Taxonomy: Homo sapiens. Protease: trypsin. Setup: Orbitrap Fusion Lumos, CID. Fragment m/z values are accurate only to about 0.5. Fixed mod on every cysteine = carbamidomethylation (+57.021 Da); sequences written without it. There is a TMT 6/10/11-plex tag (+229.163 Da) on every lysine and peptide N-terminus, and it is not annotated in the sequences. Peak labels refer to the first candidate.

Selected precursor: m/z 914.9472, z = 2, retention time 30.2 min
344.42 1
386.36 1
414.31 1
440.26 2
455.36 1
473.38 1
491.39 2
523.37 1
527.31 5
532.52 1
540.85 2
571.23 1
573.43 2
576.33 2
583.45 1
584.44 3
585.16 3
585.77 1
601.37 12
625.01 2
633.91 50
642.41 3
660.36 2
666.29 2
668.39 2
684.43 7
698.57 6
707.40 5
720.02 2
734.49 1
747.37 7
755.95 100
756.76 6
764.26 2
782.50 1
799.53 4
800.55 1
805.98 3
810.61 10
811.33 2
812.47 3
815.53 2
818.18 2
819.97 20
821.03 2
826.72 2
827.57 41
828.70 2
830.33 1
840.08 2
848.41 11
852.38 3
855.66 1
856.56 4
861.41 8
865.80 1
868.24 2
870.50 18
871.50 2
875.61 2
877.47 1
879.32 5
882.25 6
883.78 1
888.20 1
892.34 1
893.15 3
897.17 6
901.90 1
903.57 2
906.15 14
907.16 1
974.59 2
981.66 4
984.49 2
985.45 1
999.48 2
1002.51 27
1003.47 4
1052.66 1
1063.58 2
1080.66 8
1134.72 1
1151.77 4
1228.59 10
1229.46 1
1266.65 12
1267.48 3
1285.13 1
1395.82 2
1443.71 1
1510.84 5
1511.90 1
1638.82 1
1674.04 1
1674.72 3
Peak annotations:
* 540.85 = b8 2+
* 584.44 = b3-NH3
* 601.37 = b3
* 633.91 = b10 2+
* 660.36 = y6-H2O
* 755.95 = b12 2+
* 799.53 = a5
* 810.61 = b5-NH3
* 819.97 = b13 2+
* 827.57 = b5
* 828.70 = b5 iso1
* 848.41 = y8
* 861.41 = b14-H2O 2+
* 870.50 = b14 2+
* 906.15 = prec-H2O 2+
* 981.66 = b7
* 1002.51 = y10
* 1003.47 = y10 iso1
* 1063.58 = b8-NH3
* 1080.66 = b8
* 1151.77 = b9
* 1228.59 = y12
* 1229.46 = y12 iso1
* 1266.65 = b10
* 1267.48 = b10 iso1
* 1510.84 = b12
* 1511.90 = b12 iso1
Peptide: RSQPEPGVADEDQTA - almost certain, 99%
PTMs: only the fixed ones
Bond coverage: 9 of 14
Species: Homo sapiens
Measured neutral mass: 1827.880 Da
Order taken from the database: R1-Q3, P4-E5, P6-G7, E11-D12